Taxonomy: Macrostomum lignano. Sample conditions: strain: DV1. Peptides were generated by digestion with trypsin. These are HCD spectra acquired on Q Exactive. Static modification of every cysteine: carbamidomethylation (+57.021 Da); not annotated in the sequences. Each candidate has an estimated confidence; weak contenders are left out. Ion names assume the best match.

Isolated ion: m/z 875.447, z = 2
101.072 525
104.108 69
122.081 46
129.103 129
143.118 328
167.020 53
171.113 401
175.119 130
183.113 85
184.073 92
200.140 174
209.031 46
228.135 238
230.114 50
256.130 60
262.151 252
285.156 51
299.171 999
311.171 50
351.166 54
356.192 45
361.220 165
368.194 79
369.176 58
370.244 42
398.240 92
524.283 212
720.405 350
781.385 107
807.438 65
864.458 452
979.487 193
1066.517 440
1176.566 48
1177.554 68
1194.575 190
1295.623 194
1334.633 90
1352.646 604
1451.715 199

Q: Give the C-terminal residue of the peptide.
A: Residue: arginine (R).

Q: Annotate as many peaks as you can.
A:
299.17: b3
1352.65: y13
101.07: imm. Q
864.46: y8
1066.52: y10
171.11: b2
720.41: y6
143.12: a2
262.15: y2
228.14: int. VQ
524.28: y4
1451.72: y14
1295.62: y12
979.49: y9
1194.58: y11
200.14: int. VQ-CO
361.22: y3
175.12: y1
781.39: y15-H2O 2+
398.24: b4
1334.63: y13-H2O
1177.55: y11-NH3
807.44: y7
285.16: int. QVG
230.11: int. TQ
1176.57: y11-H2O
370.24: a4

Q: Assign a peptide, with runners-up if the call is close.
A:
* AVQVGTQSDGSPVYVSR - 99%

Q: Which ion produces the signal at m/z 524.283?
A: m/z 524.283 is y4: the last 4 residues (YVSR), charge 1+.